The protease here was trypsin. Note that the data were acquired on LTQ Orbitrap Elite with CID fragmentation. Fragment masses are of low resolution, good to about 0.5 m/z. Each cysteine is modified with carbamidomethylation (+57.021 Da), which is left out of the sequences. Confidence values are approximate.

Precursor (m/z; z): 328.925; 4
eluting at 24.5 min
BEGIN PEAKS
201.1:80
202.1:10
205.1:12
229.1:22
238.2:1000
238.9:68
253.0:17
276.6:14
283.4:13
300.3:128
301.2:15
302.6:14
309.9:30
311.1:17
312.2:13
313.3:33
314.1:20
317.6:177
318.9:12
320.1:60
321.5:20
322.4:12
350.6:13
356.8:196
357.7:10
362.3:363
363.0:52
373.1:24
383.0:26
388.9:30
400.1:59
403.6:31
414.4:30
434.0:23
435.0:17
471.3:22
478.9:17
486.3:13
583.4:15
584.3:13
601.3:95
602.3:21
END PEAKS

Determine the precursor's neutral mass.
1311.671 Da, i.e. (m/z − 1.00728) × 4.

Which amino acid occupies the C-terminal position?
Arginine, R.

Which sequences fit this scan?
1) DIKEDFRPHR | 99%

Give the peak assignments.
* 201.1 = a2
* 229.1 = b2
* 238.2 = y5^3
* 356.8 = y5^2
* 362.3 = y8^3
* 414.4 = y6^2
* 601.3 = b5
* 602.3 = b5 iso1

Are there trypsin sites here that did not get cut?
Total missed: 1 (after K3).

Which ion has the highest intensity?
m/z 238.2 is y5^3: the last 5 residues (FRPHR), charge 3+.

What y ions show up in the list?
y5, y6 and y8.

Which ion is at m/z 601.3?
m/z 601.3 is due to b5, that is, the first 5 residues (DIKED), charge 1+.